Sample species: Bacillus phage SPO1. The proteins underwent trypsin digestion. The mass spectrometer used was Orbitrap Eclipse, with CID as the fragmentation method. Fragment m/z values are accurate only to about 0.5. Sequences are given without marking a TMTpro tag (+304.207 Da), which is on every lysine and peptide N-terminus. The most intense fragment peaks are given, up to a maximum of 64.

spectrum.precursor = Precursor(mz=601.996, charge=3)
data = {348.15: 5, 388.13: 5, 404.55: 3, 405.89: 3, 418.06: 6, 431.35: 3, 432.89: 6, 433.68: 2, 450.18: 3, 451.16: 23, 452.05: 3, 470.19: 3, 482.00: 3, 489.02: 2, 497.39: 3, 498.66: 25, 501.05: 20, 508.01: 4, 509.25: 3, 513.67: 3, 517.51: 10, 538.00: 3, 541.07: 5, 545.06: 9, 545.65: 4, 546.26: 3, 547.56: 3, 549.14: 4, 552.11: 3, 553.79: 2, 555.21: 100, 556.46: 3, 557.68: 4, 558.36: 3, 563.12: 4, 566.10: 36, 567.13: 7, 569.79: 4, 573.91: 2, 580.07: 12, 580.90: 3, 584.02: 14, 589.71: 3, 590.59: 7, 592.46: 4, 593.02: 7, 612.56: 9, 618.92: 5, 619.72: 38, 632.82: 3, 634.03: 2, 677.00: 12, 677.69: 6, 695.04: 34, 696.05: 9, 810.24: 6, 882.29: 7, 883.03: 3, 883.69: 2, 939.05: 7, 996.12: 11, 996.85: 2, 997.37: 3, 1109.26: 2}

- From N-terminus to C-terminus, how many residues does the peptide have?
  Its length is 10 residues.

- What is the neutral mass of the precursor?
  The m/z less the proton mass (1.00728), all multiplied by 3, is 1802.966 Da.

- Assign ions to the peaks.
  451.16 y1
566.10 y2
695.04 y3
810.24 b4
996.12 b6
498.66 b6(2+)
1109.26 b7
555.21 b7(2+)
619.72 b8(2+)
677.00 b9(2+) or y3-18
452.05 y1 iso1
567.13 y2 iso1
696.05 y3 iso1

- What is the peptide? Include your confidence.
  YGWVEGIEDK, 0.99

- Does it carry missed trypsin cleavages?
  Zero missed sites.

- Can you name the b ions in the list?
  b4, b6, b7 and b8.

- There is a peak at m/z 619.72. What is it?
  The m/z 619.72 peak is b8(2+), meaning the first 8 residues (YGWVEGIE), charge 2+.